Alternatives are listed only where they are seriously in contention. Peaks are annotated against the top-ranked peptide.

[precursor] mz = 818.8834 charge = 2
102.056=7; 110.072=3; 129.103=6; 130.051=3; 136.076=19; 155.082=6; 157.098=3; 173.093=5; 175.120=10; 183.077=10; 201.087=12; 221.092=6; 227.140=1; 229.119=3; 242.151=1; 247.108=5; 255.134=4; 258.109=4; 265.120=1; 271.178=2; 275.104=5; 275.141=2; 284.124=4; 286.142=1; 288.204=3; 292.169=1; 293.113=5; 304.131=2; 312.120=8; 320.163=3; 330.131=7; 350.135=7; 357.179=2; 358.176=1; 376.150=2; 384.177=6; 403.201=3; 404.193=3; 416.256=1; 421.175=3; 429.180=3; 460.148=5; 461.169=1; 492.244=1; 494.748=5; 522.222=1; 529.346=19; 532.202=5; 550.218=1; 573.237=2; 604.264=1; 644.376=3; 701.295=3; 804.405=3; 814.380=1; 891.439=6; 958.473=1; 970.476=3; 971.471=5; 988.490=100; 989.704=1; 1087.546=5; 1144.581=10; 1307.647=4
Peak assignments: 102.056 a1, 129.103 int GV-CO, 136.076 Y immonium, 157.098 int GV, 173.093 a2, 175.120 y1, 183.077 b2-H2O, 201.087 b2, 221.092 int YG, 229.119 int DL, 242.151 int LQ, 265.120 int EY-CO, 271.178 y2-NH3, 275.104 int EY-H2O, 288.204 y2, 293.113 int EY, 312.120 b3-H2O, 320.163 int YGV, 330.131 b3, 350.135 int EYG, 357.179 int DLQ, 421.175 int AEYG, 460.148 int PSC(cam)D, 494.748 y8^2+, 522.222 a5, 529.346 y4, 532.202 b5-H2O, 550.218 b5, 573.237 int PSC(cam)DL, 644.376 y5, 701.295 int PSC(cam)DLQ, 804.405 y6, 891.439 y7, 970.476 y8-H2O, 971.471 y8-NH3, 988.490 y8, 1087.546 y9, 1144.581 y10, 1307.647 y11
Leading candidate: EAEYGVPSC(cam)DLQLR
P(correct): 0.99
Could also be: none found
Elemental formula: C69H109N19O25S
Explained intensity: 83%
Bonds covered: 11 of 13
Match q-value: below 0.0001
Protein: Small ribosomal subunit protein uS10m (mrp-10, Q7RYL4)
Organism: Neurospora crassa
Precursor neutral mass: 1635.752 Da

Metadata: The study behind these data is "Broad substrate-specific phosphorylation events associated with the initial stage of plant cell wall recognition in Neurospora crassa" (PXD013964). Sample origin: Neurospora crassa. The sample: strain: FGSC 2489; genotype: wild type; medium: Vogel's salts, pre-grown on 2% sucrose; treatment: cellobiose; dose: 0.5%; time: 2 minute. Proteolysis was carried out with trypsin. MS/MS acquired on Q Exactive.